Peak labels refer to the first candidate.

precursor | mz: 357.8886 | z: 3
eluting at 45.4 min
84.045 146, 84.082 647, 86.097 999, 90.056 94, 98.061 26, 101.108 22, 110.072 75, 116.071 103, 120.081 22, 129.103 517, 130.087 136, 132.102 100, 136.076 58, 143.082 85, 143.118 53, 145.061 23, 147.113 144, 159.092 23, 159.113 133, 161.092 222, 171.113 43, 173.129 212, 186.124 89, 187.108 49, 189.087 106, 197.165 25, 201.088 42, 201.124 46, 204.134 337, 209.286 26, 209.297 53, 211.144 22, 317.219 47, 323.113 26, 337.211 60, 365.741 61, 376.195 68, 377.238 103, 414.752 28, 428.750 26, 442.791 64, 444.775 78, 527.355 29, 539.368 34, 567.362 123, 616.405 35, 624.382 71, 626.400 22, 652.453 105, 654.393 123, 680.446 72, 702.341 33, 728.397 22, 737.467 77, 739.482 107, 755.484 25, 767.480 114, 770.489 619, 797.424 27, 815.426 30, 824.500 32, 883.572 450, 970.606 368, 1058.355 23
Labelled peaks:
mz,ion
970.606,y9
201.124,b2
567.362,b5
654.393,b6
767.480,b7
824.500,b8
116.071,y2-NH3 2+
173.129,a2
539.368,a5
626.400,a6
739.482,a7
84.082,imm. K-NH3
86.097,imm. L/I
101.108,imm. K
Ranking:
1) TVLRPSLGKT [0.75]
2) KKQQLLATAA [0.05]
Another sequence also explains some of the peaks.

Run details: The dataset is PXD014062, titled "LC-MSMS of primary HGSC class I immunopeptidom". The sample originates from Homo sapiens. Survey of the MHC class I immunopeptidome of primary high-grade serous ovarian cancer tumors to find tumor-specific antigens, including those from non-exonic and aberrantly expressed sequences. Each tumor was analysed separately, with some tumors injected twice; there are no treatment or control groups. Sample details: material: ovarian tumor tissue; clinical group: high-grade serous ovarian carcinoma; extract: MHC class I immunoprecipitated peptides (W6/32). No digest: the peptides were measured without adding a protease. The mass spectrometer used for acquisition was Q Exactive HF.